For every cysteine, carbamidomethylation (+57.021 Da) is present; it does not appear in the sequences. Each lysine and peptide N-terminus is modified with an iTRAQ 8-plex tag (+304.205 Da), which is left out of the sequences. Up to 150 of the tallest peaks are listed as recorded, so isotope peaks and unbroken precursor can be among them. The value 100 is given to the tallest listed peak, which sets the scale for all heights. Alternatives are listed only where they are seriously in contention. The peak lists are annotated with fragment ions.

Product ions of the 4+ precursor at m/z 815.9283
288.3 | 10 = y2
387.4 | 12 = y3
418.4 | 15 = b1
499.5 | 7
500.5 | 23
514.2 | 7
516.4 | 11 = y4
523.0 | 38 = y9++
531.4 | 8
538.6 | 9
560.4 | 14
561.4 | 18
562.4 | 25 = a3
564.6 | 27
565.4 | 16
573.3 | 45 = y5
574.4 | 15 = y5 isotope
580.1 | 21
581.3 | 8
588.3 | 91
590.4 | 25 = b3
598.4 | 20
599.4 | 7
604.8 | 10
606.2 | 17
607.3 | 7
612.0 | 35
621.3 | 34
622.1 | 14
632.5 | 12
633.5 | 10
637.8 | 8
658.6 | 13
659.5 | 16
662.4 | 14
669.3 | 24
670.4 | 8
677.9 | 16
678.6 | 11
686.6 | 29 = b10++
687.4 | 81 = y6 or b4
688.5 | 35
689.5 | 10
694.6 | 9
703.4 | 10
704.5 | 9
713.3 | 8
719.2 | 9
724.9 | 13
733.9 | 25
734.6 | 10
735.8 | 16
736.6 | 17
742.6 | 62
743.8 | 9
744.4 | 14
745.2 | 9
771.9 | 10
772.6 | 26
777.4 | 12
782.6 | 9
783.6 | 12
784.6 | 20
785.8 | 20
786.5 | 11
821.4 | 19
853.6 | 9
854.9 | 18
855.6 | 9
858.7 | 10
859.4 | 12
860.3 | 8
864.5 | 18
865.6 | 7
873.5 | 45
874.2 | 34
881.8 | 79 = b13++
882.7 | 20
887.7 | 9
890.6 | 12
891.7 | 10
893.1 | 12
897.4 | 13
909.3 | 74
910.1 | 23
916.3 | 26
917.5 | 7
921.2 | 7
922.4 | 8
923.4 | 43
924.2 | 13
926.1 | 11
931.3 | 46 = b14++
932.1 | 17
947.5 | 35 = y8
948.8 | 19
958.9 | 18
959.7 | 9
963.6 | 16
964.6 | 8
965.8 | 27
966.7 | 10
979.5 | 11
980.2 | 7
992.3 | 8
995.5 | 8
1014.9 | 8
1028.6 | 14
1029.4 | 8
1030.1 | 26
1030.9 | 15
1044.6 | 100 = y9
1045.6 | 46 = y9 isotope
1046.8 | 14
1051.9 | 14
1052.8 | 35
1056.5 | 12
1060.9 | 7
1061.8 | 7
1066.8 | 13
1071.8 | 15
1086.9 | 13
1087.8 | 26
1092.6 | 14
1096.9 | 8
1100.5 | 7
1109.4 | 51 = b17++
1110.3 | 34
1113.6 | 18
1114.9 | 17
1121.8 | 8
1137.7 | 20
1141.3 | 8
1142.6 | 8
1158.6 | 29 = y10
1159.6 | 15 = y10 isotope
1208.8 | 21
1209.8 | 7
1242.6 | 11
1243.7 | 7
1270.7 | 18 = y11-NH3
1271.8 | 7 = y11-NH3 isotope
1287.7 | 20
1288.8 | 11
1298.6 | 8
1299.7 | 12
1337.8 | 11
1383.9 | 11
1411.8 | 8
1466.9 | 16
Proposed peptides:
#1 LGDPAEYAHLVQM[Dioxidation]VIENPFLNGEVIR [85%]
Molecular formula: C139[13C]7H230N37[15N]O44S
Calculated monoisotopic mass: 3259.6854 Da
Precursor mass error: -0.4 ppm
Share of listed intensity explained: 26%
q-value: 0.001
Neutral mass: 3259.684 Da

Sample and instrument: Source species: Rattus rattus. Sample details: material: INS-1E insulinoma cells; strain: INS-1E. The protease used was trypsin. MS/MS on LTQ Orbitrap Velos, fragmentation by CID. Fragment m/z values are accurate only to about 0.5.